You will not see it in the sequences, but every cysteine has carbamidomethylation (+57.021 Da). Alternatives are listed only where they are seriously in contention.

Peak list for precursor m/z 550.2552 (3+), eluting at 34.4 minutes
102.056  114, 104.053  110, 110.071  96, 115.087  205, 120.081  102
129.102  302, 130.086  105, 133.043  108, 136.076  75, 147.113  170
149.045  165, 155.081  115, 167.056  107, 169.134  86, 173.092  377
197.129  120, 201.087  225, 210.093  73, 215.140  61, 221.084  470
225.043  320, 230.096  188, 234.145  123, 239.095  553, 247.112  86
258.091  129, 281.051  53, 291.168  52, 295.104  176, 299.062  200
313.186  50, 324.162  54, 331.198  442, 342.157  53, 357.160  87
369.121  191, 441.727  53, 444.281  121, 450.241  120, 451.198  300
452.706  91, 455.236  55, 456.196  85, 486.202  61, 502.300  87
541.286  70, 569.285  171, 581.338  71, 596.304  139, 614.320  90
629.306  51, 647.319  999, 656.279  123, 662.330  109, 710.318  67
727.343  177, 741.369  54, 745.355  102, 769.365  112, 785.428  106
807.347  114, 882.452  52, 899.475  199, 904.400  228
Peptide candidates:
* ELKENMPCPVCGSK (prob. 99%)
PTMs: only the fixed ones
Mass error: +1.1 ppm
Matched intensity: 36%
Protein's organism: Clostridioides difficile
Precursor neutral mass: 1647.744 Da
Residues whose order the peaks leave open: E1-N5, P9-V10
Labelled peaks: 102.056: a1 | 104.053: imm M | 129.102: y1-H2O | 130.086: y1-NH3 | 133.043: imm C(cam) | 147.113: y1 | 215.140: a2 | 234.145: y2 | 291.168: y3 | 324.162: y6 2+ | 357.160: int(CPV) | 451.198: y4 | 452.706: y8 2+ | 596.304: b5-H2O | 614.320: b5 | 629.306: y6-H2O | 647.319: y6 | 727.343: b6-H2O | 745.355: b6 | 807.347: y7 | 904.400: y8
Probable co-eluting peptide: AENGFHLPSK (2+), giving 201.087: b2 | 331.198: y3 | 444.281: y4 | 581.338: y5 | 656.279: b6 | 769.365: b7 | 785.428: y7 | 899.475: y8

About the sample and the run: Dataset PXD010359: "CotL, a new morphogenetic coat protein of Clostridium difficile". Species sampled: Clostridioides difficile 630. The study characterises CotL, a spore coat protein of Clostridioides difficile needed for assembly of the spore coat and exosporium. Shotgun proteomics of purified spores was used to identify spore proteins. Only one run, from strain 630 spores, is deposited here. Sample conditions: strain: 630; material: spores; extract: total spore proteins, urea 8 M. Proteolysis: trypsin. How were the spectra acquired? On Q Exactive HF, using HCD.